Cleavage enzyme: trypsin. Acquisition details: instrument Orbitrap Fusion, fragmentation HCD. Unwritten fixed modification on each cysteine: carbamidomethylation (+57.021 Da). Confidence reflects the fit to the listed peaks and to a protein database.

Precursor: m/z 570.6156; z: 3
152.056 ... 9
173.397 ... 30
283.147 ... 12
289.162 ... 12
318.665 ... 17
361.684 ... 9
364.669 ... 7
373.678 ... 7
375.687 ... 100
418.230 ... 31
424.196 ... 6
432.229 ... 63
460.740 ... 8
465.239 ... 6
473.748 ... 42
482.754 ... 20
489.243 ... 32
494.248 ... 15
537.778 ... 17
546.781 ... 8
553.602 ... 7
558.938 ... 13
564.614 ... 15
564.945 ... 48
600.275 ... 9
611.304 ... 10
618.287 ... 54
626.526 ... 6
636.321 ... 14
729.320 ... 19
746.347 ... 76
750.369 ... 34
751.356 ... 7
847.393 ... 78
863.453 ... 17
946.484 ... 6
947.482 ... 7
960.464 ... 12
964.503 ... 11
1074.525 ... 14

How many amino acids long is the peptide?
Residue count: 15.

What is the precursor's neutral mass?
It comes to 1708.825 Da, via (m/z − 1.00728) × 3.

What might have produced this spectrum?
AREHAANLTQQ(deam)AENR
Confidence: 99%

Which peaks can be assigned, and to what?
289.162 [y2], 489.243 [y4], 618.287 [y5], 746.347 [y6], 373.678 [y6^2], 847.393 [y7], 424.196 [y7^2], 960.464 [y8], 1074.525 [y9], 494.248 [b4], 283.147 [b5^2], 636.321 [b6], 318.665 [b6^2], 750.369 [b7], 375.687 [b7^2], 863.453 [b8], 432.229 [b8^2], 964.503 [b9], 482.754 [b9^2], 546.781 [b10^2], 611.304 [b11^2], 600.275 [y5-18], 729.320 [y6-17], 364.669 [y6-18^2], 946.484 [b9-18], 947.482 [b9-17], 473.748 [b9-18^2], 537.778 [b10-18^2], 564.614 [precursor-18^3], 564.945 [precursor-17^3]

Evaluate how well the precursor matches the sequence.
The m/z should be 570.6153 in theory, so the error is +0.5 ppm.

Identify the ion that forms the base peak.
m/z 375.687 is labelled b7^2, which refers to the first 7 residues (AREHAAN), charge 2+.